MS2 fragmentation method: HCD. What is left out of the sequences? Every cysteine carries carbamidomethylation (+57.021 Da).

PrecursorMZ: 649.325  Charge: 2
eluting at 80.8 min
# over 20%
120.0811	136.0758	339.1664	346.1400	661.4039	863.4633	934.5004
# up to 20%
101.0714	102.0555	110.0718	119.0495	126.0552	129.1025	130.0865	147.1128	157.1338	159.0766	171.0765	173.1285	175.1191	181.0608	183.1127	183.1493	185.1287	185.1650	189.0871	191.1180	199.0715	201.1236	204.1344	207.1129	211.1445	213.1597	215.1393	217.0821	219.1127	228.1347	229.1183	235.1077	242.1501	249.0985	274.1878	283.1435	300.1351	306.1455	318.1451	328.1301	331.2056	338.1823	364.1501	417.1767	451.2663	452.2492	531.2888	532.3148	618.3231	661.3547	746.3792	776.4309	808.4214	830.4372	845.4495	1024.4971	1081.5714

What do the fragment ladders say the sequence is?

Converting the precursor at m/z 649.325 (2+) to neutral mass gives 1296.635 Da.

y ladder, read from the C-terminal end, beginning with water plus a proton (19.018):
y1 175.1191: +156.1013 = R
y2 338.1823: +163.0632 = Y
y3 451.2663: +113.0840 = L/I
y5 661.4039: +210.1376 = a gap that may be L/I + P (this step gives no order)
y6 776.4309: +115.0270 = D
y7 863.4633: +87.0324 = S
y8 934.5004: +71.0371 = A
y9 1081.5714: +147.0710 = F
MH+ exceeds the last y ion by 216.07, corresponding to a gap that may be D + T, or E + S (this step gives no order)

In the b series, reading runs from the N-terminus and begins at a proton (1.007):
b2 217.0821: +216.0748 = a gap that may be D + T, or E + S (this step gives no order)
b3 364.1501: +147.0680 = F

Reading, N- to C-terminus: [216.0748 Da]FASD[210.1376 Da]LYR (unresolved stretches are given as masses). Any L could be I.

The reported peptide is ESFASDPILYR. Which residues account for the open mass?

The gap of 216.0748 is ES, calculated 216.075.
The gap of 210.1376 is PI, calculated 210.137.
Whole peptide: calculated 1296.635 Da, measured 1296.635.

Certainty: 0.99
Explained peaks: 102.0555: a1; 120.0811: imm F; 136.0758: imm Y; 159.0766: int AS; 175.1191: y1; 183.1493: int PI-28; 189.0871: a2; 191.1180: int FA-28; 199.0715: b2-18; 207.1129: int SF-28; 211.1445: int PI; 217.0821: b2; 219.1127: int FA; 235.1077: int SF; 306.1455: int SFA; 331.2056: y5(2+); 338.1823: y2; 346.1400: b3-18; 364.1501: b3; 417.1767: b4-18; 451.2663: y3; 661.4039: y5; 776.4309: y6; 845.4495: y7-18; 863.4633: y7; 934.5004: y8; 1081.5714: y9